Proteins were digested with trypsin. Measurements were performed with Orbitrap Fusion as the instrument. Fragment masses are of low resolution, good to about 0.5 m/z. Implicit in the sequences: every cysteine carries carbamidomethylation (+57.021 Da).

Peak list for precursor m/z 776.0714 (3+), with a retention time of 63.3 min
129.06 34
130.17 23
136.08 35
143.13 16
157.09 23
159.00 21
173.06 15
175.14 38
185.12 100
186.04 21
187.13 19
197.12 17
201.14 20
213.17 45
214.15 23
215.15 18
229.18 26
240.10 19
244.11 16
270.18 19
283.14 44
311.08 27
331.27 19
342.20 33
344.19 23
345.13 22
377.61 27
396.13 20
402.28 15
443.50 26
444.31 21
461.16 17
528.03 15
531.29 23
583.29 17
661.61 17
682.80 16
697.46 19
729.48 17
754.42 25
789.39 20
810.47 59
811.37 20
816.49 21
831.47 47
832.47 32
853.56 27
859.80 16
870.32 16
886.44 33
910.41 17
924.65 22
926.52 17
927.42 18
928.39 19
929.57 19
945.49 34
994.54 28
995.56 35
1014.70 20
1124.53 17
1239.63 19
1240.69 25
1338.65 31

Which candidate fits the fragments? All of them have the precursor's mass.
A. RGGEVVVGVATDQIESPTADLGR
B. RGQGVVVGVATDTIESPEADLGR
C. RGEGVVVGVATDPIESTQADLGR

It's A: RGGEVVVGVATDQIESPTADLGR. Compare the matched b and y ions: 14 for A, 8 for B and 10 for C.

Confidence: firm
Peak labels: [(129.06, "a1"), (136.08, "b3++"), (157.09, "y1-H2O"), (175.14, "y1"), (197.12, "b2-NH3"), (531.29, "y5"), (697.46, "b7"), (729.48, "y7"), (754.42, "b8"), (816.49, "y8"), (853.56, "b9"), (924.65, "b10"), (945.49, "y9")]